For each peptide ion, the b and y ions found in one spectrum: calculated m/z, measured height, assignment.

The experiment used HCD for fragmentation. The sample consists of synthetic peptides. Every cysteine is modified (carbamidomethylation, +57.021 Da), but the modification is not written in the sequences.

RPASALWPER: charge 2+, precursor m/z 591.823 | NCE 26
1026.537,85.40 <y9+>
1008.526,94.53 <b9+>
782.431,76.27 <b7+>
596.352,24.43 <b6+>
513.772,7.42 <y9++>
401.214,5.40 <y3+>
175.119,100.00 <y1+>

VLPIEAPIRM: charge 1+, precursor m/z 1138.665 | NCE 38
926.513,7.39 <y8+>
623.376,8.42 <b6+>
587.333,100.00 <y5+>
516.296,31.10 <y4+>
310.213,24.56 <b3+>
306.159,12.15 <y2+>
213.160,31.79 <b2+>

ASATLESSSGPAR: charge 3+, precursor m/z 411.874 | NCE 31
790.369,10.90 <y8+>
661.326,39.53 <y7+>
574.294,35.84 <y6+>
573.288,5.39 <b6+>
538.273,15.66 <y11++>
487.262,95.31 <y5+>
444.245,6.38 <b5+>
400.230,100.00 <y4+>
343.209,71.97 <y3+>
331.167,3.03 <y7++>
246.156,21.09 <y2+>
244.135,4.20 <y5++>
200.619,11.27 <y4++>
175.119,44.92 <y1+>
172.108,46.97 <y3++>
159.076,24.40 <b2+>

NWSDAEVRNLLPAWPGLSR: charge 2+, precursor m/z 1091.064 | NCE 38
1652.818,7.28 <b14+>
1466.739,8.31 <b13+>
1298.649,18.35 <b11+>
1223.690,17.97 <y11+>
1185.565,7.82 <b10+>
1109.647,12.87 <y10+>
1072.481,3.58 <b9+>
996.562,22.18 <y9+>
958.438,8.53 <b8+>
897.487,3.15 <y16++>
883.478,87.60 <y8+>
839.973,100.00 <y15++>
786.426,8.26 <y7+>
739.933,59.77 <y13++>
715.389,12.24 <y6+>
703.268,3.63 <b6+>
698.354,7.65 <b12++>
690.399,3.09 <y12++>
574.226,2.68 <b5+>
529.309,46.85 <y5+>
503.188,3.42 <b4+>
432.257,2.67 <y4+>
388.162,2.55 <b3+>
301.130,16.44 <b2+>
262.151,5.71 <y2+>
175.119,33.50 <y1+>

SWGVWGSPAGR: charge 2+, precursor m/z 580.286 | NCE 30
886.453,58.64 <y9+>
829.432,9.09 <y8+>
760.341,0.40 <b7+>
730.363,100.00 <y7+>
673.309,1.03 <b6+>
616.288,4.16 <b5+>
544.284,49.15 <y6+>
536.770,0.47 <y10++>
487.262,7.65 <y5+>
430.208,11.01 <b4+>
400.230,10.05 <y4+>
365.685,3.52 <y7++>
331.140,48.00 <b3+>
303.178,0.34 <y3+>
274.119,35.30 <b2+>
232.140,1.19 <y2+>
175.119,1.61 <y1+>

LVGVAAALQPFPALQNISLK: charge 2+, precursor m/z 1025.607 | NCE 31
1681.964,4.87 <y16+>
1610.927,8.67 <y15+>
1539.889,9.53 <y14+>
1468.852,15.20 <y13+>
1355.768,10.92 <y12+>
1227.710,100.00 <y11+>
1130.657,5.13 <y10+>
983.588,26.54 <y9+>
823.504,8.48 <b9+>
815.499,4.23 <y7+>
702.414,3.87 <y6+>
695.445,11.90 <b8+>
582.361,19.40 <b7+>
574.356,6.55 <y5+>
511.324,10.75 <b6+>
440.287,7.58 <b5+>
369.250,4.28 <b4+>
347.229,14.07 <y3+>
270.181,9.04 <b3+>
260.197,3.72 <y2+>
213.160,7.79 <b2+>
147.113,5.00 <y1+>

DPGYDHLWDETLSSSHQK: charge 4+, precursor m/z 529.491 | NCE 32
1228.491,4.96 <b10+>
1131.528,3.68 <y10+>
1099.448,9.04 <b9+>
984.421,4.10 <b8+>
798.342,5.24 <b7+>
786.410,17.42 <y7+>
685.258,5.68 <b6+>
673.326,100.00 <y6+>
665.273,5.97 <b11++>
659.307,10.06 <y11++>
634.959,8.41 <y16+++>
614.749,8.96 <b10++>
586.294,34.89 <y5+>
566.267,5.45 <y10++>
550.228,14.04 <b9++>
499.262,17.18 <y4+>
492.714,13.16 <b8++>
444.233,3.14 <y8++>
433.172,5.95 <b4+>
412.230,9.76 <y3+>
393.709,6.34 <y7++>
343.132,1.84 <b6++>
337.167,17.18 <y6++>
293.651,9.31 <y5++>
275.171,10.81 <y2+>
270.108,10.30 <b3+>
250.135,4.04 <y4++>
213.087,21.23 <b2+>
147.113,13.29 <y1+>

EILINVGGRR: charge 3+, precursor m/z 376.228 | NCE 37
771.458,3.56 <y7+>
658.374,31.59 <y6+>
544.331,17.99 <y5+>
499.317,1.89 <y9++>
445.263,46.39 <y4+>
442.775,53.37 <y8++>
386.233,96.88 <y7++>
331.220,2.25 <y2+>
329.691,100.00 <y6++>
272.669,30.08 <y5++>
243.134,4.85 <b2+>
223.135,9.68 <y4++>
194.624,1.10 <y3++>
175.119,84.18 <y1+>
166.114,0.74 <y2++>

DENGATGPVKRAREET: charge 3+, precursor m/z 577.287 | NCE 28
807.913,0.47 <y15++>
805.898,0.70 <b15++>
743.392,100.00 <y14++>
686.371,75.34 <y13++>
657.860,25.98 <y12++>
622.341,63.96 <y11++>
588.226,0.83 <b6+>
571.817,28.78 <y10++>
563.286,0.49 <b11++>
543.307,4.56 <y9++>
487.178,3.19 <b5+>
445.246,0.43 <y7++>
416.141,6.37 <b4+>
359.120,6.62 <b3+>
245.077,39.21 <b2+>
120.066,1.27 <y1+>

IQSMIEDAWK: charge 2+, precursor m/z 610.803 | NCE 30
1107.514,6.32 <y9+>
979.455,100.00 <y8+>
892.423,13.85 <y7+>
761.383,15.54 <y6+>
648.299,16.65 <y5+>
554.261,2.75 <y9++>
519.256,9.70 <y4+>
404.229,10.36 <y3+>
333.192,10.45 <y2+>
329.182,8.22 <b3+>
242.150,32.01 <b2+>
147.113,7.98 <y1+>